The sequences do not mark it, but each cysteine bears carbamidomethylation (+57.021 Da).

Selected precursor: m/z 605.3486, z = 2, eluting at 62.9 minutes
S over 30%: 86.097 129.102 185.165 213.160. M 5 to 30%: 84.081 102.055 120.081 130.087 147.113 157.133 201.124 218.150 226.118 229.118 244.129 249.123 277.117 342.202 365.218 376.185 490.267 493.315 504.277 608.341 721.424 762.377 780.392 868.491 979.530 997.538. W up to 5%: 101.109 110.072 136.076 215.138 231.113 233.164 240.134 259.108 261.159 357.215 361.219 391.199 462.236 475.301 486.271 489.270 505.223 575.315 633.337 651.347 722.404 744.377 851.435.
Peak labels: y1 = 147.113, y2 = 218.150, y3 = 365.218, y4 = 493.315, y5 = 608.341, y6 = 721.424, y6^2+ = 361.219, y7 = 868.491, y8 = 997.538, b2 = 213.160, b3 = 342.202, b4 = 489.270, y1-H2O = 129.102, y1-NH3 = 130.087, y2-NH3 = 201.124, y4-H2O = 475.301, y8-H2O = 979.530, y8-H2O^2+ = 490.267, a2 = 185.165, int. VE = 229.118, int. FL-CO = 233.164, int. DK = 244.129, int. EF-CO = 249.123, int. EF-H2O = 259.108, int. FL = 261.159, int. EF = 277.117, int. LDK = 357.215, int. VEF = 376.185, int. DKF = 391.199, int. DKFA = 462.236, imm. K-NH3 = 84.081, imm. L/I = 86.097, imm. K = 101.109, imm. E = 102.055, imm. F = 120.081
Top candidate: LVEFLDKFAK, high
Molecular formula: C59H92N12O15
Monoisotopic mass: 1208.6805 Da
Precursor error: +1.8 ppm
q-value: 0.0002
Source protein: ATP synthase subunit alpha (atpA, A0A1I7NTI0)
Neutral mass: 1208.683 Da
Order taken from the database: L1-V2

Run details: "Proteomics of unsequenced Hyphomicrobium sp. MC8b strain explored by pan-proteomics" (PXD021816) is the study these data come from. Organism: Hyphomicrobium sp. MC8b. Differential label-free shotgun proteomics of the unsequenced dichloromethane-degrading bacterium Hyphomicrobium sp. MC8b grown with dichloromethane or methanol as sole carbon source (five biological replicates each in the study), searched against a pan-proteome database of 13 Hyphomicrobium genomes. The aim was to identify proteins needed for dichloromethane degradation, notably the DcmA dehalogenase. The sample: strain: MC8b; material: cells; medium: mineral minimal medium; time: exponential phase; genome: PRJEB40967. The peptides come from proteins digested with trypsin. The mass spectrometer used for acquisition was Q Exactive HF.